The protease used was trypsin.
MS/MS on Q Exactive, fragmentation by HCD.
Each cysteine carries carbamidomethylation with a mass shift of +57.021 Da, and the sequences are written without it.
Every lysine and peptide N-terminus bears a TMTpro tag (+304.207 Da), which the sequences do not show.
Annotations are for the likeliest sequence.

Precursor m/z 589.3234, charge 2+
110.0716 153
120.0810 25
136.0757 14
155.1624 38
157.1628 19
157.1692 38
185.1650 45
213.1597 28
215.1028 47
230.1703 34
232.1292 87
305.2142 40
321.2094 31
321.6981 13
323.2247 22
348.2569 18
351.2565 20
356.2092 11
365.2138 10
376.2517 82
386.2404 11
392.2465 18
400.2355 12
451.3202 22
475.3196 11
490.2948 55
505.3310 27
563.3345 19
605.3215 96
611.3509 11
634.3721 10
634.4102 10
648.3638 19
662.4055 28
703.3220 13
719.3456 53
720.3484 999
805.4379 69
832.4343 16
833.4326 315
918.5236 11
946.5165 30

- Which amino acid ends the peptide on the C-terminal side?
  N, asparagine.

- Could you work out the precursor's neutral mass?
  Applying (m/z − 1.00728) × 2 yields 1176.632 Da.

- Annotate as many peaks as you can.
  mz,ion
232.1292,y2 +VN
376.2517,b1 +A
490.2948,b2 +N
605.3215,b3 +D
720.3484,b4 +D
833.4326,b5 +I
946.5165,b6 +I
215.1028,y2-NH3
703.3220,b4-NH3
348.2569,a1
805.4379,a5
918.5236,a6
185.1650,internal IV-CO
213.1597,internal IV
305.2142,tag ion

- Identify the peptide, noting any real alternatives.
  ANDDIIVN (prob. 99%)

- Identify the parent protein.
  Plastin-3 (PLS3, P13797), residues 519 to 526.

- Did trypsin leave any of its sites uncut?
  No missed sites.